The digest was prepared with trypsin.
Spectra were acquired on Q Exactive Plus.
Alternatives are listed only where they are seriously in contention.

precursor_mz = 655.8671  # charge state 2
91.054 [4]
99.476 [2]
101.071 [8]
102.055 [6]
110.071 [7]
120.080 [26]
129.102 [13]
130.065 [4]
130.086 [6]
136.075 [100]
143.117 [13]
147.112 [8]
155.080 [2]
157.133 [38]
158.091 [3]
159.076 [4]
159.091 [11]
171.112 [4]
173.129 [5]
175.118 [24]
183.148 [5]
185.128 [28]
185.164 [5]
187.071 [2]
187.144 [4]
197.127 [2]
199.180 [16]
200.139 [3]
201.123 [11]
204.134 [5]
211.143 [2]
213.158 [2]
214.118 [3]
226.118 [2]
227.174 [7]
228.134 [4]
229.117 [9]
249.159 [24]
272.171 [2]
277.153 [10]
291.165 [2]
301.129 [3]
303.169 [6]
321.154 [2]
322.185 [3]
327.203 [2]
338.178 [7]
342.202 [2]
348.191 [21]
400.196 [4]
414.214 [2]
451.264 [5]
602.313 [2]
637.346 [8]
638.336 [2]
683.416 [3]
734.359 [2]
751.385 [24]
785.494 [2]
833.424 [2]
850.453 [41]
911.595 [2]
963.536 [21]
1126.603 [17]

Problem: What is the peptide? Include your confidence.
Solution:
- ALYIVNWIYR (0.99)

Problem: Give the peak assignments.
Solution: {"Imm-Y": 136.075, "a(2)": 157.133, "y(1)-NH3": 158.091, "Imm-W": 159.091, "y(1)": 175.118, "b(2)": 185.128, "IV-CO internal": 185.164, "IV internal": 213.158, "VN internal": 214.118, "LY-CO internal": 249.159, "LY internal": 277.153, "NW internal": 301.129, "y(2)-NH3": 321.154, "IVN internal": 327.203, "y(2)": 338.178, "b(3)": 348.191, "VNW internal": 400.196, "NWI internal": 414.214, "y(3)": 451.264, "y(4)": 637.346, "y(5)-NH3": 734.359, "y(5)": 751.385, "y(6)-NH3": 833.424, "y(6)": 850.453, "y(7)": 963.536, "y(8)": 1126.603}

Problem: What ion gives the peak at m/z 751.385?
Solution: m/z 751.385 is labelled y(5), which refers to the last 5 residues (NWIYR), charge 1+.